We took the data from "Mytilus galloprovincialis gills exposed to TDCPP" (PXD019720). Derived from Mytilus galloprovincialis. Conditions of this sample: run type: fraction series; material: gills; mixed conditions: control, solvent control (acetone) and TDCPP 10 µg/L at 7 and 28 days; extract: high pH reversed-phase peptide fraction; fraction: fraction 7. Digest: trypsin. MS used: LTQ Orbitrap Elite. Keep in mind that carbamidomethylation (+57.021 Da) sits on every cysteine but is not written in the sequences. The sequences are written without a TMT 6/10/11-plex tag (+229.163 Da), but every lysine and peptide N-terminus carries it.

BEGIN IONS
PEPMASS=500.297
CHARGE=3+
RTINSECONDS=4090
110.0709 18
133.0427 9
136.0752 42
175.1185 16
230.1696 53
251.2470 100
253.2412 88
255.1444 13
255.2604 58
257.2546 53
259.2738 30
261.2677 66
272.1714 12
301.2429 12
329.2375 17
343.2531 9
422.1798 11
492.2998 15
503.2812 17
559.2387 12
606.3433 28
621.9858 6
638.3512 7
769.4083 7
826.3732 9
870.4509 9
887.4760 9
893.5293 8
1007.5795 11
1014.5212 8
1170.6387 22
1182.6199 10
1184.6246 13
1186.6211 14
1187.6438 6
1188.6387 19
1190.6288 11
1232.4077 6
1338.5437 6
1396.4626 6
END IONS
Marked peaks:
136.0752,immonium Y
175.1185,y1
230.1696,cleaved tag
255.1444,y2-NH3
272.1714,y2
301.2429,a1
329.2375,b1
492.2998,b2
606.3433,b3
769.4083,b4
870.4509,b5
893.5293,y5
1007.5795,y6
1170.6387,y7
Proposed peptides:
1) VYNYTKPR	0.99
Mods: only the fixed ones
Share of listed intensity explained: 31%
Bonds covered: 7 of 7
Measured neutral mass: 1497.869 Da
Order not fixed by the main ion series: none